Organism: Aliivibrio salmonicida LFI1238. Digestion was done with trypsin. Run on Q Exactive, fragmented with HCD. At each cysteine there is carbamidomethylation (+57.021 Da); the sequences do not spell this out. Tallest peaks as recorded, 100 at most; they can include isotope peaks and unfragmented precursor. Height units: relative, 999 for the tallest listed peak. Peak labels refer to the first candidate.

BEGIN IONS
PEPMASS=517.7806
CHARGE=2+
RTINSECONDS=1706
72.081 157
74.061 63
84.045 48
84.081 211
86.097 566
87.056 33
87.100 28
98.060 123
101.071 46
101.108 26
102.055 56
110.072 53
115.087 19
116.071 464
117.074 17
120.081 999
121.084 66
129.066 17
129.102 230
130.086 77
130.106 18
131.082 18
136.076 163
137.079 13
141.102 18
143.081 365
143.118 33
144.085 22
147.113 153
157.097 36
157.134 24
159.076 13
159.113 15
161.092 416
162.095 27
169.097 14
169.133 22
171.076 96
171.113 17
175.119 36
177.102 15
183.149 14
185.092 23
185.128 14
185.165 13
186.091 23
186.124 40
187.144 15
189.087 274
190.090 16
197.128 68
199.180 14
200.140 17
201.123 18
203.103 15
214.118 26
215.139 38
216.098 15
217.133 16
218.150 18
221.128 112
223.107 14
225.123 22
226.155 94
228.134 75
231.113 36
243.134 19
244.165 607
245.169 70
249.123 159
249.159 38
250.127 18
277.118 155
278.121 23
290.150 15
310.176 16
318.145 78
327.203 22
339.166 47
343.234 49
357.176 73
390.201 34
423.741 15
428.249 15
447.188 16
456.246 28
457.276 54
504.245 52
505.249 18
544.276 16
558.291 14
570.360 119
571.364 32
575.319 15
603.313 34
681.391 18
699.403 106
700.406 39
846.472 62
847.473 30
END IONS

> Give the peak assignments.
imm. F = 120.081 | y2 = 244.165 | imm. L/I = 86.097 | a2 = 161.092 | b2 = 189.087 | y1-H2O = 129.102 | imm. K-NH3 = 84.081 | internal-TF = 249.123 | imm. V = 72.081 | internal-FE = 277.118 | y1 = 147.113 | y5 = 570.360 | internal-TF-CO = 221.128 | y6 = 699.403 | b2-H2O = 171.076 | y2-H2O = 226.155 | b3-H2O = 318.145 | y1-NH3 = 130.086 | internal-LN = 228.134 | internal-ELN = 357.176 | y2 isotope = 245.169 | internal-VP = 197.128 | imm. F isotope = 121.084 | imm. T = 74.061 | y7 = 846.472 | imm. E = 102.055 | y4 = 457.276 | internal-FELN = 504.245 | y3 = 343.234 | imm. E-H2O = 84.045 | internal-ELN-H2O = 339.166 | internal-NV-CO = 186.124 | y6 isotope = 700.406 | internal-EL-CO = 215.139 | internal-TF-H2O = 231.113 | internal-FEL = 390.201 | imm. N = 87.056 | y5 isotope = 571.364 | y7 isotope = 847.473 | internal-ELNV = 456.246 | imm. L/I isotope = 87.100 | a2 isotope = 162.095 | imm. K = 101.108 | internal-NV = 214.118 | internal-FE isotope = 278.121 | internal-LNV = 327.203 | internal-VP-CO = 169.133 | internal-EL-H2O = 225.123 | internal-EL = 243.134 | internal-TF isotope = 250.127 | y1-H2O isotope = 130.106 | internal-FELN isotope = 505.249 | y6-H2O = 681.391 | internal-LN-CO = 200.140 | b2 isotope = 190.090 | b4-H2O = 447.188 | y7++ = 423.741

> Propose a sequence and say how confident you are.
- STFELNVPK	0.99

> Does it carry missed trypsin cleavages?
The peptide contains none.

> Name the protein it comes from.
Outer membrane assembly protein (VSAL_I2229, B6EIY8), residues 300 to 308.

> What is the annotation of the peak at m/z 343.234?
m/z 343.234 represents y3, namely the last 3 residues (VPK), charge 1+.